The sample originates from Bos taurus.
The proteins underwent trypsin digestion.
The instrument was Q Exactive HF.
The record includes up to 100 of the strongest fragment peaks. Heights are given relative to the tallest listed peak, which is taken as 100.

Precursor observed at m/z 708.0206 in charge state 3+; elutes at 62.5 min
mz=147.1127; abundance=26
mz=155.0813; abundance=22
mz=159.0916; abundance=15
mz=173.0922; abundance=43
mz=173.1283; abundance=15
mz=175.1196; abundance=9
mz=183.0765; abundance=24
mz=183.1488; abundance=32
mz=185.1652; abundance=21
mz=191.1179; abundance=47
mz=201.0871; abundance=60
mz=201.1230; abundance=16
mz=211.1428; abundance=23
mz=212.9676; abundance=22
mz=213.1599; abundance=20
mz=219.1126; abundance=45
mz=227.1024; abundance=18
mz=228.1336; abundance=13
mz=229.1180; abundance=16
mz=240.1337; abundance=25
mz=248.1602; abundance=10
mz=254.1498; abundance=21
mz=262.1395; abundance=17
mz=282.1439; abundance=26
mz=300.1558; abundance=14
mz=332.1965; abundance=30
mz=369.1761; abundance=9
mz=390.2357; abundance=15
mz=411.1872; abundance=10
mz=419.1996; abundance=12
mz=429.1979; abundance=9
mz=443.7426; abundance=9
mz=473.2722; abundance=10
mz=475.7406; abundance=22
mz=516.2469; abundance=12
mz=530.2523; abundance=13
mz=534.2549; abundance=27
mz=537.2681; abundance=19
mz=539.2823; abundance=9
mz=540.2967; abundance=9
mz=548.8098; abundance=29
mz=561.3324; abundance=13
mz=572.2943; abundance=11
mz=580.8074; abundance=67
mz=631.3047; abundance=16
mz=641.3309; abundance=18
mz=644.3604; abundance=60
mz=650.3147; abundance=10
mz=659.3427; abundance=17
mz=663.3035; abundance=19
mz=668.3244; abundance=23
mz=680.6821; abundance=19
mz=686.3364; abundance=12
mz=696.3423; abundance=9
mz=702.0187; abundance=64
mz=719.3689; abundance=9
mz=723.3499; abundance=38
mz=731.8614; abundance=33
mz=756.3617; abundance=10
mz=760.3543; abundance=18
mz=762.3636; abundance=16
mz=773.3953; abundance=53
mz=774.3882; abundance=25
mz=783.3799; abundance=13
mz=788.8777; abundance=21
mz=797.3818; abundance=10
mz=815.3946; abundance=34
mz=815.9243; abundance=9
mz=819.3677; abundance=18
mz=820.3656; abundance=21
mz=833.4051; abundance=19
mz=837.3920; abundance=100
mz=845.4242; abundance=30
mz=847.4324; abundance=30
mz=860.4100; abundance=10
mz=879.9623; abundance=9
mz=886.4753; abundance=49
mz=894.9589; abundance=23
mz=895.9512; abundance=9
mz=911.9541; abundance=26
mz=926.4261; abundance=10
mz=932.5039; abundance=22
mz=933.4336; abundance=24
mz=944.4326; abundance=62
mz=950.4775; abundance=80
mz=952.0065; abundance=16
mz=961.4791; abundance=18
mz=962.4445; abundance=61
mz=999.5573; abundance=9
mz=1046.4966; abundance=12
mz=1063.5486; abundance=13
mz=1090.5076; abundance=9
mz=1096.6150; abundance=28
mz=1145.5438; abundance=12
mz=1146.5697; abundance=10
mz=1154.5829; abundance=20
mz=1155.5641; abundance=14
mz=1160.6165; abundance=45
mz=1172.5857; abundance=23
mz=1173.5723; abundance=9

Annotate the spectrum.
147.1127 [y1], 159.0916 [Imm-W], 173.0922 [a2], 183.0765 [b2-H2O], 183.1488 [internal PL-CO], 201.0871 [b2], 201.1230 [internal VE-CO], 211.1428 [internal PL], 227.1024 [internal EP], 228.1336 [internal LN], 229.1180 [internal VE], 262.1395 [y2], 282.1439 [b3-H2O], 300.1558 [b3], 390.2357 [y3], 411.1872 [b4-H2O], 419.1996 [y6++], 429.1979 [b4], 443.7426 [y7-CH4SO++], 473.2722 [y4-CH4SO], 475.7406 [y7++], 530.2523 [b9++], 534.2549 [internal EKEF], 537.2681 [y4], 539.2823 [b5-H2O], 548.8098 [y9-CH4SO++], 572.2943 [y9-NH3++], 580.8074 [y9++], 641.3309 [y15+++], 668.3244 [b6-H2O], 686.3364 [b6], 702.0187 [p-H2O+++], 723.3499 [y5], 773.3953 [y6-CH4SO], 774.3882 [y12-H2O++], 783.3799 [y12++], 815.3946 [b7-H2O], 820.3656 [y6-NH3], 833.4051 [b7], 837.3920 [y6], 847.4324 [y13++], 879.9623 [y14-CH4SO++], 886.4753 [y7-CH4SO], 911.9541 [y14++], 944.4326 [b8-H2O], 950.4775 [y7], 961.4791 [y15++], 962.4445 [b8], 999.5573 [y8-CH4SO], 1063.5486 [y8], 1096.6150 [y9-CH4SO], 1154.5829 [b10-H2O], 1155.5641 [b10-NH3], 1160.6165 [y9], 1172.5857 [b10]

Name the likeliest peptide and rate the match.
EAVEKEFEPLLNWM(+15.99)KDK [confident]